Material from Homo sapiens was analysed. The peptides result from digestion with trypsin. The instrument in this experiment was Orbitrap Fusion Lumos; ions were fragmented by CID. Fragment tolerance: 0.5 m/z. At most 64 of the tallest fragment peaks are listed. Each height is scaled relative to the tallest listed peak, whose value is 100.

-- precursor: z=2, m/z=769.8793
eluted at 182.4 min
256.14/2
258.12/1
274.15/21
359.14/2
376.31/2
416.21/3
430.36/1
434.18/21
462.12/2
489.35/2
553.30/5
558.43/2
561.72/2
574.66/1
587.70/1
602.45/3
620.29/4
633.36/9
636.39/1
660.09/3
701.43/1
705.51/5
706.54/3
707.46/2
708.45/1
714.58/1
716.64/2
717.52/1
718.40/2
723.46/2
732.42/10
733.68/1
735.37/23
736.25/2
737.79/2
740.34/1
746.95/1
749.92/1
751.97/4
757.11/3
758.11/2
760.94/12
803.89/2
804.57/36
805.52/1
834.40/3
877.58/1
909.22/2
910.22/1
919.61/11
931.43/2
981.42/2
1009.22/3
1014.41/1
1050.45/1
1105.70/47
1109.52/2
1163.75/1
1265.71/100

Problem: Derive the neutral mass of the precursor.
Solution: Using (m/z − 1.00728) × 2, the mass is 1537.744 Da.

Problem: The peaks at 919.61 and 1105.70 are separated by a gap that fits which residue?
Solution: The separation is 186.09, consistent with tryptophan (W) at residue mass 186.08.

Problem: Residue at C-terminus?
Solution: Glycine, i.e. G.

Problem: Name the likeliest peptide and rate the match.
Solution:
1. [TMT6plex]-SIQFVDWC[Carbamidomethyl]PTG [near certain]

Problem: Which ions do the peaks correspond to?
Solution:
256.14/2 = y(3)-H2O
258.12/1 = none
274.15/21 = y(3)
359.14/2 = none
376.31/2 = none
416.21/3 = y(4)-H2O
430.36/1 = none
434.18/21 = y(4)
462.12/2 = none
489.35/2 = none
553.30/5 = none
558.43/2 = b(3)
561.72/2 = none
574.66/1 = none
587.70/1 = none
602.45/3 = y(5)-H2O
620.29/4 = y(5)
633.36/9 = none
636.39/1 = none
660.09/3 = none
701.43/1 = none
705.51/5 = b(4)
706.54/3 = b(4) isotope
707.46/2 = none
708.45/1 = none
714.58/1 = none
716.64/2 = none
717.52/1 = none
718.40/2 = none
723.46/2 = none
732.42/10 = none
733.68/1 = none
735.37/23 = y(6)
736.25/2 = y(6) isotope
737.79/2 = none
740.34/1 = none
746.95/1 = none
749.92/1 = none
751.97/4 = none
757.11/3 = none
758.11/2 = none
760.94/12 = precursor-H2O^2
803.89/2 = none
804.57/36 = b(5)
805.52/1 = b(5) isotope
834.40/3 = y(7)
877.58/1 = none
909.22/2 = none
910.22/1 = none
919.61/11 = b(6)
931.43/2 = none
981.42/2 = y(8)
1009.22/3 = none
1014.41/1 = none
1050.45/1 = none
1105.70/47 = b(7)
1109.52/2 = y(9)
1163.75/1 = none
1265.71/100 = b(8)

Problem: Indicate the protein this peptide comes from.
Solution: Tubulin alpha-1B chain (TUBA1B, P68363), residues 340 to 350 (not unique: other genes encoding it, 1).